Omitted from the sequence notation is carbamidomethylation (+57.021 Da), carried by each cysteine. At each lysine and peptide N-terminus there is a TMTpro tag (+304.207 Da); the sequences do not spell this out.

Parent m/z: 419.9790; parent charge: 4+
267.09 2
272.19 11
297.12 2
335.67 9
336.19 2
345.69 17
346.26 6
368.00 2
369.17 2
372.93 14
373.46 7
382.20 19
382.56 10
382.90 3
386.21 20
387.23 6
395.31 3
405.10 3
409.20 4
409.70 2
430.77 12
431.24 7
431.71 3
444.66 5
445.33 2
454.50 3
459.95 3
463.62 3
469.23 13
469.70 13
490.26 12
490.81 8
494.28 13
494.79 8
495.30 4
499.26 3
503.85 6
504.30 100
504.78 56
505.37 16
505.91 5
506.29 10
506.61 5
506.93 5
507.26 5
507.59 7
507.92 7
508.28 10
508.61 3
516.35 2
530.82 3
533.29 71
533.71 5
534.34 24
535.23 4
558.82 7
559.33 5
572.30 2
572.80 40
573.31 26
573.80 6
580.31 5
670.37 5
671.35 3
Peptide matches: {"RNDVAFHFNPR": "high, 99%"}
Modifications: only the fixed ones | Share of listed intensity explained: 45% | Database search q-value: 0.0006 | Organism: Macaca mulatta | Observed mass: 1675.887 Da | Order not fixed by the main ion series: R1-D3, V4-A5, P10-R11
Identified fragments:
b6^2+	504.30
y4	533.29
b7^2+	572.80
y3	386.21
b3^2+	345.69
y8^2+	494.28
b5^2+	430.77
y2	272.19
b7^3+	382.56
y5^2+	335.67
y3 isotope	387.23
y5	670.37
y5 isotope	671.35

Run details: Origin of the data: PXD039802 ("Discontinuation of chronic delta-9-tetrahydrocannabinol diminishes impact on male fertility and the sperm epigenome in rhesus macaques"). Derived from Macaca mulatta. Recorded for this sample: run type: fraction series; material: seminal fluid; mixed conditions: pre-THC, moderate THC, heavy THC and post-discontinuation samples plus pooled reference. The protease used was trypsin. The instrument was Orbitrap Fusion. Low-resolution MS/MS; allow 0.5 m/z on fragment masses.